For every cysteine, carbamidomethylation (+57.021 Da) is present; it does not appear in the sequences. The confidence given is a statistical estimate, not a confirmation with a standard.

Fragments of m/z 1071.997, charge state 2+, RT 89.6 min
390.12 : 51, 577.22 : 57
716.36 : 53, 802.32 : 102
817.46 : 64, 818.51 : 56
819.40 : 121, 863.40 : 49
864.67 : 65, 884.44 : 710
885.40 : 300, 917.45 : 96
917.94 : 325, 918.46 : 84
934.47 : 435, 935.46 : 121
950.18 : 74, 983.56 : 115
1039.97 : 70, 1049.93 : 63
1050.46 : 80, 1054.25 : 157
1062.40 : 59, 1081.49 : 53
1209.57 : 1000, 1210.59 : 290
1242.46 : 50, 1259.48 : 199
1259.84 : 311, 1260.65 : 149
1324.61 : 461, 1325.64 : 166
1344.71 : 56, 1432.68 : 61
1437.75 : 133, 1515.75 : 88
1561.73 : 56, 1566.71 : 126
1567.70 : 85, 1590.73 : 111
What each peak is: b_3-NH3 = 390.12 | b_5 = 577.22 | y_5 = 716.36 | b_7-NH3 = 802.32 | b_7 = 819.40 | y_7 = 884.44 | y_7 isotope = 885.40 | b_8-NH3 = 917.45 | b_8 = 934.47 | b_8 isotope = 935.46 | y_8 = 983.56 | y_10 = 1209.57 | y_10 isotope = 1210.59 | b_11-NH3 = 1242.46 | b_11 = 1259.48 | y_11 = 1324.61 | y_11 isotope = 1325.64 | y_12 = 1437.75 | y_13 = 1566.71 | y_13 isotope = 1567.70 | b_14 = 1590.73
Candidate peptides:
1. YNEAVELDPEVPAYYTNR, probability 99%
Modifications: none
Chemical formula: C96H139N23O33
Share of listed intensity explained: 71%
Organism: Prymnesium parvum
Measured neutral mass: 2141.979 Da

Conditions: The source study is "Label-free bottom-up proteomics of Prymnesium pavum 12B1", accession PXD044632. Sample species: Prymnesium parvum. Digested with trypsin. These are CID spectra acquired on Orbitrap Fusion. Fragment tolerance: 0.5 m/z.